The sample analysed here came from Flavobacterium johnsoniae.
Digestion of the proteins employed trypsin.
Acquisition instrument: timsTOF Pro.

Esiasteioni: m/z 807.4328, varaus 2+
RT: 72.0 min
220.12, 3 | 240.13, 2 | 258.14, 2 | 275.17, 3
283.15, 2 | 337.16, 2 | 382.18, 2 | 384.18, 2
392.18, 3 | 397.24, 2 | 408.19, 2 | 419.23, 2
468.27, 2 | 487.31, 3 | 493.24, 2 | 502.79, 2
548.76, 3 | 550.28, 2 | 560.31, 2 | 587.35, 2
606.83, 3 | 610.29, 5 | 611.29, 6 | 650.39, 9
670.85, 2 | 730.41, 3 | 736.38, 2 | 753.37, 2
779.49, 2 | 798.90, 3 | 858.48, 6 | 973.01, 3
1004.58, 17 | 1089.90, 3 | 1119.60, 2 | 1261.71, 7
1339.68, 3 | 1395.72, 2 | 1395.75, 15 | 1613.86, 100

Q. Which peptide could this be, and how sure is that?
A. AFYLDPEKYLVQK
Conf.: 99%

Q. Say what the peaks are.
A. 258.14 = y2-NH3; 275.17 = y2; 382.18 = b3; 392.18 = YLD internal; 487.31 = y4; 502.79 = y8 2+; 560.31 = y9 2+; 610.29 = b5; 650.39 = y5; 730.41 = PEKYLV internal; 798.90 = parent-NH3 2+; 1004.58 = y8; 1119.60 = y9; 1339.68 = b11; 1395.75 = y11; 1613.86 = parent

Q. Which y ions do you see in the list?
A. y2, y4, y5, y8, y9 and y11.

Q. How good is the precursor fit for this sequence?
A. Error in ppm: +0.6 (calculated m/z 807.4323).

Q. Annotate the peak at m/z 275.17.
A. At m/z 275.17 the ion is y2, which denotes the last 2 residues (QK), charge 1+.